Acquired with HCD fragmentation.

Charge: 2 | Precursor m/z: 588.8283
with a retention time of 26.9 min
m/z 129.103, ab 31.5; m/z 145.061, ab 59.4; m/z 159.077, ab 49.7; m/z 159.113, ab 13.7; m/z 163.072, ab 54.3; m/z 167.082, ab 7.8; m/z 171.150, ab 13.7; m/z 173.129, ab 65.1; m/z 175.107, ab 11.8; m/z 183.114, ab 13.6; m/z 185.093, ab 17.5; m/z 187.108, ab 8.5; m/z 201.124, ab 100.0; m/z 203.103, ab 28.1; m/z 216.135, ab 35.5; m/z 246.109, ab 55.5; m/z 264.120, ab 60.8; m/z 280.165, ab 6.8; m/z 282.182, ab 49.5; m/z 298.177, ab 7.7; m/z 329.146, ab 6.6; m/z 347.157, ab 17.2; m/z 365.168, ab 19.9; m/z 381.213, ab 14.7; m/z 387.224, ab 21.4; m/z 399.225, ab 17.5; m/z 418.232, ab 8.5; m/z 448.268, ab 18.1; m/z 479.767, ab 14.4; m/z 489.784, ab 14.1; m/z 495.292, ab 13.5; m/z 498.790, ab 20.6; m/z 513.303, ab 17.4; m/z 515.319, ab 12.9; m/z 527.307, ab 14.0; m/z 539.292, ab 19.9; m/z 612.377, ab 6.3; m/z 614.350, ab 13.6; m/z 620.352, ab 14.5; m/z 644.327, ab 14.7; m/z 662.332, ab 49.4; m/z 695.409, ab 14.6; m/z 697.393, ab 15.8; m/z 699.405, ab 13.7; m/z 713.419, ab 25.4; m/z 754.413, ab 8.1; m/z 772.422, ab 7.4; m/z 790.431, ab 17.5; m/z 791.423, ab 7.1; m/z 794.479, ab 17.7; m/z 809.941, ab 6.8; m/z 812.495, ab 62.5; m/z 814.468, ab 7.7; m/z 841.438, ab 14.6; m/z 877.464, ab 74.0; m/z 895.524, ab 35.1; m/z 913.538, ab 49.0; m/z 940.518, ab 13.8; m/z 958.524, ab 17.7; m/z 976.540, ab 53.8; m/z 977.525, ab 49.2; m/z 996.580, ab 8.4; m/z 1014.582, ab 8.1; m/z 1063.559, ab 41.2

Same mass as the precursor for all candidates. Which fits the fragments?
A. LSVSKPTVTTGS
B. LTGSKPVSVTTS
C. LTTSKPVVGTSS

A = LSVSKPTVTTGS. The counts of b and y ions that match are 16 for A, 1 for B and 1 for C.

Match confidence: 99%
Interpreted peaks: y2-H2O 145.061 | int TG 159.077 | int SV-CO 159.113 | y2 163.072 | a2 173.129 | int TT-CO 175.107 | b2-H2O 183.114 | int TT-H2O 185.093 | int SV 187.108 | b2 201.124 | int TT 203.103 | int SK 216.135 | y3-H2O 246.109 | y3 264.120 | b3-H2O 282.182 | b6-NH3++ 298.177 | y4-H2O 347.157 | y4 365.168 | b4 387.224 | int PTVT 399.225 | b9-H2O++ 448.268 | y10-H2O++ 479.767 | b10-H2O++ 498.790 | b5 515.319 | b11-H2O++ 527.307 | b6 612.377 | y7-H2O 644.327 | y7 662.332 | b7-H2O 695.409 | b7 713.419 | y8-H2O 772.422 | y8 790.431 | b8-H2O 794.479 | b8 812.495 | y9 877.464 | b9-H2O 895.524 | b9 913.538 | y10-H2O 958.524 | y10 976.540 | b10-H2O 996.580 | b10 1014.582 | y11 1063.559